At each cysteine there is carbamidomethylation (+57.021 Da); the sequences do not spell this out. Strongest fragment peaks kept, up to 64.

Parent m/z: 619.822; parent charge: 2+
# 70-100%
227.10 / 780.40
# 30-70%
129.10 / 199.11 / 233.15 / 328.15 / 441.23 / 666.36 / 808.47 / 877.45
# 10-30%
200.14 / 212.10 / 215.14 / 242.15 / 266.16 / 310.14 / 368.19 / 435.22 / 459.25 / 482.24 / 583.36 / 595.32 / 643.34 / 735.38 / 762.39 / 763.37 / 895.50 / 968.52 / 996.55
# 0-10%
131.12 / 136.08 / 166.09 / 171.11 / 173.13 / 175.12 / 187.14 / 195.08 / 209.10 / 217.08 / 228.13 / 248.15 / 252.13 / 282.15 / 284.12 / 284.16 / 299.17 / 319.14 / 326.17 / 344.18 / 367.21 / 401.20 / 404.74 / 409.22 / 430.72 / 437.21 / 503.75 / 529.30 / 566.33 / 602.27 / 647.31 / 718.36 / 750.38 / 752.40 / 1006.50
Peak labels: 233.15 y2+, 459.25 y4+, 266.16 b2+, 367.21 b3+, 482.24 b4+, 595.32 b5+, 666.36 b6+, 780.40 b7+, 877.45 b8+, 1006.50 b9+, 503.75 b9++, 215.14 y2-H2O+, 344.18 y3-H2O+, 441.23 y4-H2O+, 248.15 b2-H2O+, 762.39 b7-H2O+, 763.37 b7-NH3+, 430.72 b8-NH3++, 752.40 a7+, 299.17 int LAN, 310.14 int PET-H2O, 328.15 int PET, 401.20 int TDLA
Proposed peptide: HKTDLANPETL (prob. 98%)
PTMs: none
Formula: C53H87N15O19
Matched intensity: 46%
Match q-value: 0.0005
Species: Caenorhabditis elegans
Observed mass: 1237.629 Da

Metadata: The analysed material came from Caenorhabditis elegans. Sample conditions: strain: syp-4::ha(ie29); gfp::cosa-1(meIs8); genotype: HA-tagged SYP-4, GFP-tagged COSA-1; material: meiotic nuclei from germline; time: young adult (48 hours after L1); medium: peptone-enriched nematode growth medium with E. coli OP50; treatment: bait: anti-HA antibody (SYP-4::HA); extract: anti-HA immunoprecipitation, in-gel digestion. The sample was digested using chymotrypsin.